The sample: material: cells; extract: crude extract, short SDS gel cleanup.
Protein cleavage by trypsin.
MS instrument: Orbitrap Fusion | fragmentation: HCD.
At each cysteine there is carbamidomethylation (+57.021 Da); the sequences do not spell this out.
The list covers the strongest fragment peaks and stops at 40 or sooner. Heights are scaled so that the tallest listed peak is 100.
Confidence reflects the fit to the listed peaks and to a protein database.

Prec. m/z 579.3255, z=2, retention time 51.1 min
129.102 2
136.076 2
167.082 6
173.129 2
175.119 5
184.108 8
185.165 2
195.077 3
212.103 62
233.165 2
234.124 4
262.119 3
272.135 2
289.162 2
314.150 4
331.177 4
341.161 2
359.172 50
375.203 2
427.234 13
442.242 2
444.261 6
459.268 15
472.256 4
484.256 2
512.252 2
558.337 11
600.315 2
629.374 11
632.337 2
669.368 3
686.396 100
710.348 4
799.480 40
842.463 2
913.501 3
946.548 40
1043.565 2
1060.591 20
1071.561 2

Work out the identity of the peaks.
175.119 [y1 +R], 289.162 [y2 +N], 459.268 [y4 +GL], 558.337 [y5 +V], 629.374 [y6 +A], 686.396 [y7 +G], 799.480 [y8 +I], 946.548 [y9 +F], 1060.591 [y10 +N], 212.103 [b2 +PN], 359.172 [b3 +F], 472.256 [b4 +I], 600.315 [b6 +GA], 272.135 [y2-NH3], 442.242 [y4-NH3], 669.368 [y7-NH3], 1043.565 [y10-NH3], 195.077 [b2-NH3], 341.161 [b3-H2O], 512.252 [b5-NH3], 184.108 [a2], 331.177 [a3], 444.261 [a4], 234.124 [internal-NF-CO], 262.119 [internal-NF], 375.203 [internal-NFI]

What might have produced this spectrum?
PNFIGAVGLNR
Conf.: near certain

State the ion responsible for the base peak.
That peak, m/z 686.396, is y7: the last 7 residues (GAVGLNR), charge 1+.

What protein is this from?
Fumarate reductase iron-sulfur subunit (frdB, A0AA86ALI7, Sulfurospirillum multivorans), residues 159 to 169.

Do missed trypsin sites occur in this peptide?
No.

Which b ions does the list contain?
b2, b3, b4 and b6.